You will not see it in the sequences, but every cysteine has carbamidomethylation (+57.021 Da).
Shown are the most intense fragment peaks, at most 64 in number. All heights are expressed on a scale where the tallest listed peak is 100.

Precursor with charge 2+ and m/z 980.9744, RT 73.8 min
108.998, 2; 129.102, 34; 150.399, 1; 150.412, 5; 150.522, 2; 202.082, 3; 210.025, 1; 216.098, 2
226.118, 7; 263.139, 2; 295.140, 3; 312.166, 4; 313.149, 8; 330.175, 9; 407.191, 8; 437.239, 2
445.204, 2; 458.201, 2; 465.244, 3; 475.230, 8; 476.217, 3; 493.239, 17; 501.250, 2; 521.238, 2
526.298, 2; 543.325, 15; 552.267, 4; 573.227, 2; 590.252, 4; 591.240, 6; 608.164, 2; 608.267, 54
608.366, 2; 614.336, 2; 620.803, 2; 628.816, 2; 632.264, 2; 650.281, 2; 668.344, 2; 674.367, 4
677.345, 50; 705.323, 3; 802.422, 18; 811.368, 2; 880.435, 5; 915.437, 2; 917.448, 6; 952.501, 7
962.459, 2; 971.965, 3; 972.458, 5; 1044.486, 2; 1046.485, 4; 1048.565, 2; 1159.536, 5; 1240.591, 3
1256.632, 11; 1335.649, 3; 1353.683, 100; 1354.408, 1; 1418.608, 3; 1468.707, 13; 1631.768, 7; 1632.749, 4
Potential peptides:
1) SNKYDPPLEDGAMPSARL: 0.99
Modifications: none; Calculated mass: 1959.9360 Da; Intensity explained: 80%; Backbone bonds with an ion: 11 of 17; Protein: F-actin-capping protein subunit beta (CAPZB, P47756); Organism: Homo sapiens; Neutral mass: 1959.934 Da
Assignments:
1353.683,y13
608.267,b5
677.345,y13++
802.422,y8
493.239,b4
543.325,y5
1468.707,y14
1256.632,y12
330.175,b3
313.149,b3-NH3
475.230,b4-H2O
407.191,KYD internal
1631.768,y15
917.448,y9
591.240,b5-NH3
880.435,y16++
972.458,p-NH3++
1159.536,b10
552.267,PPLED internal
1046.485,y10
312.166,b3-H2O
674.367,y6
590.252,b5-H2O
705.323,b6
202.082,b2
971.965,p-H2O++
1418.608,b13
476.217,b4-NH3
1335.649,y13-H2O
465.244,a4
1044.486,b9
526.298,y5-NH3
437.239,PPLE internal
915.437,b17++
668.344,y13-H2O++
628.816,y12++
521.238,NKYD internal

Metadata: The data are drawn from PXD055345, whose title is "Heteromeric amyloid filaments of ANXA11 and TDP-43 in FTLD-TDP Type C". The sample analysed here came from Homo sapiens. Sample conditions: material: prefrontal cortex, sarkosyl-insoluble filament extract; clinical group: FTLD-TDP type C; extract: sarkosyl-insoluble, chymotrypsin digest; fraction: 2. The digesting enzyme was chymotrypsin. The fragmentation method was HCD, and the measurements were made on Q Exactive Plus.